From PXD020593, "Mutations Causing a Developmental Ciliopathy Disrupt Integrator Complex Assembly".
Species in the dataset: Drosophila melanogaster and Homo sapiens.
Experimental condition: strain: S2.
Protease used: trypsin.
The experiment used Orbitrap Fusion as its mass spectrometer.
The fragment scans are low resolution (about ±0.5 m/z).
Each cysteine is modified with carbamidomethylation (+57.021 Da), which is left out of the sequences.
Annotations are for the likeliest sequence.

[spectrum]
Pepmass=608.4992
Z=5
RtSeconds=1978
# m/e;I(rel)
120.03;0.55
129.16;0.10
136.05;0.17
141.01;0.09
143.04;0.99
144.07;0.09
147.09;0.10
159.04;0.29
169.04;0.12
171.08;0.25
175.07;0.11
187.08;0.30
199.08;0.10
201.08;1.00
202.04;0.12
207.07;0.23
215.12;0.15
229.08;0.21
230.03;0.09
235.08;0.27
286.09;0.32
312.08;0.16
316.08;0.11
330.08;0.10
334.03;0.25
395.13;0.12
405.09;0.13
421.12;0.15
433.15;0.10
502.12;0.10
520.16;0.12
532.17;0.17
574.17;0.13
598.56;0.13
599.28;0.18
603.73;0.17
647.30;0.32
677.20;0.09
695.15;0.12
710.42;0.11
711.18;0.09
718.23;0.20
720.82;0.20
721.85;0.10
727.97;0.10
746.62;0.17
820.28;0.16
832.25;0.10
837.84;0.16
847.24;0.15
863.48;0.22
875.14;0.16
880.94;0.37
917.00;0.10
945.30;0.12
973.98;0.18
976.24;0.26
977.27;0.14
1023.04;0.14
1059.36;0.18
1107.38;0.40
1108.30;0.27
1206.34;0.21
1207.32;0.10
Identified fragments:
mz,ion
120.03,immonium F
136.05,immonium Y
143.04,a(2)
171.08,b(2)
175.07,y(1)
286.09,b(3)
312.08,y(2)
574.17,y(4)
603.73,b(11)++
647.30,y(10)++
720.82,y(11)++
832.25,y(6)
837.84,y(20)+++
880.94,y(21)+++
917.00,y(14)++
945.30,y(7)
1023.04,y(16)++
1059.36,y(8)
Putative peptide: GLDIEDITHVINYDFPHNIEEYVHR
Conf.: 99%
Alternative assignments: none close
Modifications: none; Theoretical neutral mass: 3037.4570 Da; Error: +0.9 ppm; Explained intensity: 36%; Cleavages seen: 14 of 24; Taxon: Drosophila melanogaster; Residues the ladder does not order: G1-L2, D6-H9, V10-I11, N12-D14, P16-H17, Y22-V23